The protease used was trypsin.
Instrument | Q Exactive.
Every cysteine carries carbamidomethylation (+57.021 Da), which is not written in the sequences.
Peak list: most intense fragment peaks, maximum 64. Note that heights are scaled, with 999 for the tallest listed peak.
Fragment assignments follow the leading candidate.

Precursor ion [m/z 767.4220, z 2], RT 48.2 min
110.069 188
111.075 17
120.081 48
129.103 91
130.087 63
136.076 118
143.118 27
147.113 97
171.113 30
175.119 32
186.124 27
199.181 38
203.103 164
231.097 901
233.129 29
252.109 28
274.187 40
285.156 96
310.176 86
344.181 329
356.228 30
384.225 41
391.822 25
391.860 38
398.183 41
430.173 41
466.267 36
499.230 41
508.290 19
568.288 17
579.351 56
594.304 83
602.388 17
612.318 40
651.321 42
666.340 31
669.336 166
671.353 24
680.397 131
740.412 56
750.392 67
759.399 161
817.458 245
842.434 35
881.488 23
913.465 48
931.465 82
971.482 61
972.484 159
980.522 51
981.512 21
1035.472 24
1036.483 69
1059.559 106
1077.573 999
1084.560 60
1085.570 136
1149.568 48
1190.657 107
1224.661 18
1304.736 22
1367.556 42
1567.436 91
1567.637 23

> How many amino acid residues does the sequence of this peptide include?
A total of 13 residues.

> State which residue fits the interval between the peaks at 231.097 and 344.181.
The observed gap, 113.084, agrees with the residue mass of leucine or isoleucine (L/I), 113.084.

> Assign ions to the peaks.
147.113: y1 +K | 310.176: y2 +Y | 466.267: y4 +GV | 579.351: y5 +L | 680.397: y6 +T | 817.458: y7 +H | 980.522: y8 +Y | 1077.573: y9 +P | 1190.657: y10 +L | 231.097: b2 +TE | 344.181: b3 +I | 1224.661: b11 | 129.103: y1-H2O | 130.087: y1-NH3 | 1059.559: y9-H2O | 203.103: a2 | 143.118: internal-LG-CO | 171.113: internal-LG | 398.183: internal-PYH | 499.230: internal-PYHT | 612.318: internal-PYHTL | 669.336: internal-PYHTLG | 110.069: Imm-H | 136.076: Imm-Y

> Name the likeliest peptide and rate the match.
TEILPYHTLGVYK
Match confidence: 0.99
Alternatives: none found

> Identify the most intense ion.
The peak at m/z 1077.573 is y9: the last 9 residues (PYHTLGVYK), charge 1+.

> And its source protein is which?
Pyruvate formate-lyase-activating enzyme (pflA, A0A0B7GWK3, Treponema phagedenis), residues 191 to 203.